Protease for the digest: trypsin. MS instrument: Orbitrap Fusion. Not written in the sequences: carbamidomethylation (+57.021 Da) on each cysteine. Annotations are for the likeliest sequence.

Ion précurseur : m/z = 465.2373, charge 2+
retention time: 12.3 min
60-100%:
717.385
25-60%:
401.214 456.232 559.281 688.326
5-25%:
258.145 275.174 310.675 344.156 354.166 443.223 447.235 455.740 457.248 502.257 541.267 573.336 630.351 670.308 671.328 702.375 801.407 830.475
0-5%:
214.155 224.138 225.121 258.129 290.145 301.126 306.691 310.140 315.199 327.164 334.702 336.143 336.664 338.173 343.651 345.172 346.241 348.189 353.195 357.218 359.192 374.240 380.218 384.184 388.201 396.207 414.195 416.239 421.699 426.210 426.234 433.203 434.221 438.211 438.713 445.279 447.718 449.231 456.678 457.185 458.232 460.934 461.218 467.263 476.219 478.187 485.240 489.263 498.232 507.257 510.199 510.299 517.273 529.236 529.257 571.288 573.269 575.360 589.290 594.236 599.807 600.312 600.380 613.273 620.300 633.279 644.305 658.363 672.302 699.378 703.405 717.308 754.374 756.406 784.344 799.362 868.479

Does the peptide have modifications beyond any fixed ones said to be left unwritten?
No, nothing to report.

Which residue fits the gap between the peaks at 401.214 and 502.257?
The separation is 101.043, consistent with threonine (T) at residue mass 101.048.

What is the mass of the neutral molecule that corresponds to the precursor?
Applying (m/z − 1.00728) × 2 yields 928.460 Da.

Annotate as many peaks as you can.
214.16 -> a2 | 224.14 -> b2-H2O | 225.12 -> b2-NH3 | 354.17 -> b3-NH3 | 384.18 -> y3-NH3 | 401.21 -> y3 | 456.23 -> precursor-H2O 2+ | 485.24 -> y4-NH3 | 502.26 -> y4 | 529.26 -> b5 | 541.27 -> y5-H2O | 559.28 -> y5 | 670.31 -> y6-H2O | 688.33 -> y6 | 801.41 -> y7

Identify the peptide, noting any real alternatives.
#1 QLEGTPER: 0.99